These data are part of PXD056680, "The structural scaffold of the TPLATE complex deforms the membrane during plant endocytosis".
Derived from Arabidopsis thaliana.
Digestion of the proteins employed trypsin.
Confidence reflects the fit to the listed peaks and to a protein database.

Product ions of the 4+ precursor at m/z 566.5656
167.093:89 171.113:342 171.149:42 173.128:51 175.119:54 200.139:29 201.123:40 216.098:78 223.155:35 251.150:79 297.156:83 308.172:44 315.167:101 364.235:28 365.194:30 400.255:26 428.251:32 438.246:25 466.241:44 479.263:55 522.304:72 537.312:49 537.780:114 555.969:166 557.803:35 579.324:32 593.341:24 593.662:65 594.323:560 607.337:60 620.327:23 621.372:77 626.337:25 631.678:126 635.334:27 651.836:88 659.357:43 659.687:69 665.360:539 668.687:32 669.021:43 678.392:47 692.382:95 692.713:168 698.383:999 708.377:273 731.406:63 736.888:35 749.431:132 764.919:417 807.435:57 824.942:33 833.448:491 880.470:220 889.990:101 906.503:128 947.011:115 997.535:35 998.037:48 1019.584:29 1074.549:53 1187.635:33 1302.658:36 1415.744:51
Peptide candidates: {"AVVTNLHLLDLH[+57.0215]MQVSLFR": 0.90}
PTMs: carbamidomethylation on H12
Elemental formula: C102H167N29O27S
Calculated monoisotopic mass: 2262.2307 Da
Matched intensity: 83%
Backbone bonds with an ion: 16 of 18
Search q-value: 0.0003
Residues whose order the peaks leave open: S16-F18
Annotated peaks: 698.383: y17 3+; 594.323: y9 2+; 665.360: y16 3+; 833.448: y13 2+; 764.919: y12 2+; 171.113: b2; 708.377: y11 2+; 880.470: y7; 555.969: y13 3+; 749.431: y6; 631.678: y15 3+; 947.011: y15 2+; 537.780: y8 2+; 889.990: y14 2+; 315.167: internal VTN; 651.836: y10 2+; 297.156: internal VTN-H2O; 251.150: internal LH; 216.098: internal TN; 621.372: y5; 522.304: y4; 593.662: y14 3+; 731.406: y18 3+; 479.263: internal HLLD; 175.119: y1; 1074.549: y8; 173.128: internal VT-CO; 1415.744: y11; 998.037: y16 2+ isotope; 308.172: internal LH[+57.0215]; 466.241: internal TNLH; 201.123: internal VT; 1302.658: y10; 997.535: y16 2+; 223.155: internal LH-CO; 1187.635: y9; 824.942: y13-NH3 2+; 428.251: internal VTNL; 365.194: internal NLH; 364.235: internal LHL